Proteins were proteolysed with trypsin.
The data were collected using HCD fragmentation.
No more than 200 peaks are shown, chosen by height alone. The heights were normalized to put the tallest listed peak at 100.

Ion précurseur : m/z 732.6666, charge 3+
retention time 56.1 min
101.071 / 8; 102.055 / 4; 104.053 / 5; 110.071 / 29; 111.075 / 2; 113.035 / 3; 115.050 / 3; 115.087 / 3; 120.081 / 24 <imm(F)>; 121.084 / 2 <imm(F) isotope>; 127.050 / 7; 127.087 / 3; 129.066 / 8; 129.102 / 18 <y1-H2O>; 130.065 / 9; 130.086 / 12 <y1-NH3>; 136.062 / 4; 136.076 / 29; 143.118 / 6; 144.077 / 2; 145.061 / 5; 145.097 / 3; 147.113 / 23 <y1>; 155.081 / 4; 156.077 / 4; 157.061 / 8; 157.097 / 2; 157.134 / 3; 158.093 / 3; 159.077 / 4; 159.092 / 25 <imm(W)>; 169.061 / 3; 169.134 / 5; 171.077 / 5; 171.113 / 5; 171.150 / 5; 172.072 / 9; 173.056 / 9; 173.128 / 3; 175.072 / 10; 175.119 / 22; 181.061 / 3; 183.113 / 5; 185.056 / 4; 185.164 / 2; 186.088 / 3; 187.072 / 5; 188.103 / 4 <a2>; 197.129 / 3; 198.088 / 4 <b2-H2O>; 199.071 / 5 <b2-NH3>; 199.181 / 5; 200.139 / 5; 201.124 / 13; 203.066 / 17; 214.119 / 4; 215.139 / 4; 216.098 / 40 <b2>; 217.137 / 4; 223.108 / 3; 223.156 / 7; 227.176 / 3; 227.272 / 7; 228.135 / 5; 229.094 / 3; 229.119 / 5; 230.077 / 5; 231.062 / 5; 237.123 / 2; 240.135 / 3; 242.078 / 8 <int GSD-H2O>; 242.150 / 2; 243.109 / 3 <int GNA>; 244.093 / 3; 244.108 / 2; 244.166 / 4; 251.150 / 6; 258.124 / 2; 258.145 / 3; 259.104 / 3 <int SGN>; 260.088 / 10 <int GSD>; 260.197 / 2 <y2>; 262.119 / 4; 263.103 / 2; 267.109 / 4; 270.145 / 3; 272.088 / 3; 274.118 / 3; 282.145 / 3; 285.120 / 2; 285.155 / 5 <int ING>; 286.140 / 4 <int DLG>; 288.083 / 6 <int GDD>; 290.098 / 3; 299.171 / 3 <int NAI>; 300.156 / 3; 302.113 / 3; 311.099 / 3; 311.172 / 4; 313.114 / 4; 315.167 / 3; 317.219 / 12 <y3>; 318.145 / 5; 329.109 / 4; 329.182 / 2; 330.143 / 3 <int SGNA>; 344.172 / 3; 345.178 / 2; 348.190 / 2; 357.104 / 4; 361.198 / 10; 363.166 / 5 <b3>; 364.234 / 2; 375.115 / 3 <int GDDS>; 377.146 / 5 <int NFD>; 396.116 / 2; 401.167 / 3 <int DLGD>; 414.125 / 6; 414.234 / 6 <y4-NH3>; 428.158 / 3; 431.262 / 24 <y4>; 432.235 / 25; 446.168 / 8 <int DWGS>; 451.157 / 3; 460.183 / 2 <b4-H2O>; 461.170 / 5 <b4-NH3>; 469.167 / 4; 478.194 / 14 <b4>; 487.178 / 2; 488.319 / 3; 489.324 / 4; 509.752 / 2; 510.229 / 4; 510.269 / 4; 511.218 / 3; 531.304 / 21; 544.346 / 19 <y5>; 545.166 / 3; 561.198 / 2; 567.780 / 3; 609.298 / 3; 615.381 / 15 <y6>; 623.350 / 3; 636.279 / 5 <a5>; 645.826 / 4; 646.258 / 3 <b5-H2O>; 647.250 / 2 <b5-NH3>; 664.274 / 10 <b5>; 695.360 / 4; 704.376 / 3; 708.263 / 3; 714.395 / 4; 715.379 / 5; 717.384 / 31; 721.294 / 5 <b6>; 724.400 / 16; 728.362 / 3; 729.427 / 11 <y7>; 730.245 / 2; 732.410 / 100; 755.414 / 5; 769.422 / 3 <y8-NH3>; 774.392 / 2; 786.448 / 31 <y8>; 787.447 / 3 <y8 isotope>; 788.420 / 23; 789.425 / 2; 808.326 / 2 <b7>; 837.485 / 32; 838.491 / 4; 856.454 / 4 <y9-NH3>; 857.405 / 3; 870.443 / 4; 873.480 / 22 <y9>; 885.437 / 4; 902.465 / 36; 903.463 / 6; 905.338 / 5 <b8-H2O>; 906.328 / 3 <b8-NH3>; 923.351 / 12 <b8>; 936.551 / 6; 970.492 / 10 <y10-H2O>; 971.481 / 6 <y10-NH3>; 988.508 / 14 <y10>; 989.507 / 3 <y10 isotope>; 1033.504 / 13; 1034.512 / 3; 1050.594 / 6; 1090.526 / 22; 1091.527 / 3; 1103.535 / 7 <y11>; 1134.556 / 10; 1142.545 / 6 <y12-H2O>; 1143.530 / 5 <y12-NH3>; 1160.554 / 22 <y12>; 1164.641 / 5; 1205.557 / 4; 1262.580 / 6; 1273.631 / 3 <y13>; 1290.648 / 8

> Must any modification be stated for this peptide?
No reportable modification.

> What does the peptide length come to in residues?
Residues: 21.

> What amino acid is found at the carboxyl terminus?
It is lysine (K).

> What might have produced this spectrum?
TNFDWGSDLGDDSGNAINGIK [firm, 99%]

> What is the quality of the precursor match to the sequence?
The deviation from the calculated m/z of 732.6662 is +0.6 ppm.

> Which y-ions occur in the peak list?
y1, y2, y3, y4, y5, y6, y7, y8, y9, y10, y11, y12 and y13.

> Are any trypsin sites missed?
None were missed.